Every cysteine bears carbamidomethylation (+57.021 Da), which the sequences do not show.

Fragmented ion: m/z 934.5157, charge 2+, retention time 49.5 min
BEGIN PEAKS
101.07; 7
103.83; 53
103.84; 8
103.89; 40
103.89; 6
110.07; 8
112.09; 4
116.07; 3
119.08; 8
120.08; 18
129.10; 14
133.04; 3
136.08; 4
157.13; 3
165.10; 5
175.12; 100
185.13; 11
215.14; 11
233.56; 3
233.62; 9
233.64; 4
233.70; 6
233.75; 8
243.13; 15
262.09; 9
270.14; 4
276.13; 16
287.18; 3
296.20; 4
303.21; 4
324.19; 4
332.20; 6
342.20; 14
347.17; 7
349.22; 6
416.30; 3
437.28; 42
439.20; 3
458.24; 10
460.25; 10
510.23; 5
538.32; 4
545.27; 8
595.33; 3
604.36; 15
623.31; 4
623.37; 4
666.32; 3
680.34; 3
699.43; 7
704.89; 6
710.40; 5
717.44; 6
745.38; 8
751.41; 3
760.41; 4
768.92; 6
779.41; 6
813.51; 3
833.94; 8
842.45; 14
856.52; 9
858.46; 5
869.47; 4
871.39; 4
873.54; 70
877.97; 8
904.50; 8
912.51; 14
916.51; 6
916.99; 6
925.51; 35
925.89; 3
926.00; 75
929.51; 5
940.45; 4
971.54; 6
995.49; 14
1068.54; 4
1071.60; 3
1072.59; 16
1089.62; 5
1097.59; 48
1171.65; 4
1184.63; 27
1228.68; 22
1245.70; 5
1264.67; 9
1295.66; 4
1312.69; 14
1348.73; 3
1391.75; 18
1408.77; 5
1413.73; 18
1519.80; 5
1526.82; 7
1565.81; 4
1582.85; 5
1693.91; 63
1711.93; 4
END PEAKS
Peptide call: IAFQYGVTDLRGMLKR
P(correct): 0.99
Modified residues: none
Monoisotopic mass: 1867.0138 Da
Precursor error: +1.6 ppm
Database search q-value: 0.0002
Species: Homo sapiens
Order taken from the database: T8-D9, L10-R11, G12-M13
What each peak is: immonium Q at 101.07; immonium R-NH3 at 112.09; immonium F at 120.08; immonium Y at 136.08; a2 at 157.13; y1 at 175.12; b2 at 185.13; internal-FQ at 276.13; y2 at 303.21; b3 at 332.20; internal-AFQ at 347.17; y3 at 416.30; internal-FQY at 439.20; b4 at 460.25; internal-AFQY at 510.23; y5 at 604.36; b6 at 680.34; y12 2+ at 704.89; y13-NH3 2+ at 760.41; y13 2+ at 768.92; b7 at 779.41; y14-NH3 2+ at 833.94; y14 2+ at 842.45; y7-NH3 at 856.52; y7 at 873.54; y15 2+ at 877.97; p-H2O 2+ at 925.51; p-NH3 2+ at 926.00; y8-NH3 at 971.54; b9 at 995.49; y9-NH3 at 1072.59; y9 at 1089.62; y10-NH3 at 1171.65; y11-NH3 at 1228.68; y11 at 1245.70; b11 at 1264.67; y12-NH3 at 1391.75; y12 at 1408.77; y13-NH3 at 1519.80; b14 at 1565.81; b15 at 1693.91

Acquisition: The sample comes from Homo sapiens. Recorded for this sample: material: right atrium biopsy; clinical group: mitral valve regurgitation; fraction: 7. The proteins were cleaved with trypsin. How were the spectra acquired? On Q Exactive, using HCD.